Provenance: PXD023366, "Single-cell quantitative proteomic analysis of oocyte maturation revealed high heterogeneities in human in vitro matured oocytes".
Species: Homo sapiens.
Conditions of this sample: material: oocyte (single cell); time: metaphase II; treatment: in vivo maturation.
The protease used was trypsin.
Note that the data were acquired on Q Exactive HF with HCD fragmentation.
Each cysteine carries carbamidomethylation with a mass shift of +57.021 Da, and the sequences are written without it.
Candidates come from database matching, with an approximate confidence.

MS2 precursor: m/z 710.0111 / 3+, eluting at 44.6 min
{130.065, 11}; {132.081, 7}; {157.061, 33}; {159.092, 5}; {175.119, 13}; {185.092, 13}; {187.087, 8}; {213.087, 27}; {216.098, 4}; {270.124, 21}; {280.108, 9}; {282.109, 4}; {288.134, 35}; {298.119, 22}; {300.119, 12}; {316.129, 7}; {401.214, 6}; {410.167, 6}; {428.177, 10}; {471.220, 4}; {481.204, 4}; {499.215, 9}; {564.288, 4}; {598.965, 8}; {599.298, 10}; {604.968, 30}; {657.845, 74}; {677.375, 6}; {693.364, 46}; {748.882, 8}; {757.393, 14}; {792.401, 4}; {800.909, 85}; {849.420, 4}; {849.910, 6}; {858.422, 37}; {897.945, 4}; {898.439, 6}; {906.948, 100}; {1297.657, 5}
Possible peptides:
- EWPDSQAPVTEIMSRPER, 90%
Modified residues: none
Formula: C91H142N26O31S
Theoretical neutral mass: 2127.0055 Da
Bond coverage: 8 of 17
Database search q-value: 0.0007
Source protein: NACHT, LRR and PYD domains-containing protein 5 (NLRP5, P59047)
Position in protein: 339-356
Species: Homo sapiens
Measured neutral mass: 2127.011 Da
Labelled peaks: [(159.092, "imm W"), (175.119, "y1"), (185.092, "PD-CO internal"), (213.087, "PD internal"), (216.098, "SQ internal"), (282.109, "PDS-H2O internal"), (288.134, "a2"), (298.119, "b2-H2O"), (300.119, "PDS internal"), (316.129, "b2"), (401.214, "y3"), (428.177, "PDSQ internal"), (499.215, "PDSQA internal"), (604.968, "y16+++"), (657.845, "y11++"), (693.364, "y12++"), (748.882, "y13-NH3++"), (757.393, "y13++"), (792.401, "y14-NH3++"), (800.909, "y14++"), (849.420, "y15-H2O++"), (849.910, "y15-NH3++"), (858.422, "y15++"), (897.945, "y16-H2O++"), (898.439, "y16-NH3++"), (906.948, "y16++"), (1297.657, "y11-NH3")]